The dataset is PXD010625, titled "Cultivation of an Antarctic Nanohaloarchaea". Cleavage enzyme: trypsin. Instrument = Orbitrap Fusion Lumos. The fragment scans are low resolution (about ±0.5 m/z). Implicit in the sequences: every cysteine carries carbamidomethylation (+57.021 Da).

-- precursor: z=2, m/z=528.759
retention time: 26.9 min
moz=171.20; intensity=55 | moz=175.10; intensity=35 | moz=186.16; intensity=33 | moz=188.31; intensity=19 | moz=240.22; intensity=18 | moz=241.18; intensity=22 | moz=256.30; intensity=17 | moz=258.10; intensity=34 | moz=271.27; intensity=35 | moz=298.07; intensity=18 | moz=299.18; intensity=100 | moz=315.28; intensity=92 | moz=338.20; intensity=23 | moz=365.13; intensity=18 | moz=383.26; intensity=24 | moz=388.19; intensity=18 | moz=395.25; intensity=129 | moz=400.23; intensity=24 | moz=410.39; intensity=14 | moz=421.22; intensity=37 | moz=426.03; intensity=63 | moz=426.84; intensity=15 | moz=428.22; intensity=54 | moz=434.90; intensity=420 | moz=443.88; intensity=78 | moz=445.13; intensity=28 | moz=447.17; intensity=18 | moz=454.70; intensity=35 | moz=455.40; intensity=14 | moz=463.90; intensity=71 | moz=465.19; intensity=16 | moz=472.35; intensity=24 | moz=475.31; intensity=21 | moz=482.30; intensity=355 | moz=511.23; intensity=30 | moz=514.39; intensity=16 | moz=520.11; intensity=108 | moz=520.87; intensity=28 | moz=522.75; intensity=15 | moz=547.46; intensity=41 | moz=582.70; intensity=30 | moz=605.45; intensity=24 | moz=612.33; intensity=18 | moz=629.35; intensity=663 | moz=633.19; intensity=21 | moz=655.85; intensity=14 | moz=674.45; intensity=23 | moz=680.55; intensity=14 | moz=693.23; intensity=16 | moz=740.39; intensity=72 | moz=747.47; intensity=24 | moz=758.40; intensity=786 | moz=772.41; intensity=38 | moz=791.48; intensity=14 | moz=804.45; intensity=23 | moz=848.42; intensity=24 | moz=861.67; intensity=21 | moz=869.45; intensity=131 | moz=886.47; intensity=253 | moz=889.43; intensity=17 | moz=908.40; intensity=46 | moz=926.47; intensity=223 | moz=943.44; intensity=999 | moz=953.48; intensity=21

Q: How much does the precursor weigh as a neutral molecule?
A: (m/z − 1.00728) × 2 = 1055.503 Da.

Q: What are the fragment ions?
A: 175.10 -> y(1) +R; 338.20 -> y(2) +Y; 395.25 -> y(3) +G; 482.30 -> y(4) +S; 629.35 -> y(5) +F; 315.28 -> y(5)++; 758.40 -> y(6) +E; 886.47 -> y(7) +Q; 443.88 -> y(7)++; 943.44 -> y(8) +G; 472.35 -> y(8)++; 171.20 -> b(2) +LG; 299.18 -> b(3) +Q; 428.22 -> b(4) +E; 740.39 -> y(6)-H2O; 869.45 -> y(7)-NH3; 434.90 -> y(7)-H2O++; 926.47 -> y(8)-NH3; 271.27 -> a(3); 400.23 -> a(4); 520.11 -> precursor-H2O++

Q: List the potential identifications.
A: LGQEFSGYR, almost certain, 99%

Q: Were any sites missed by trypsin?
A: No.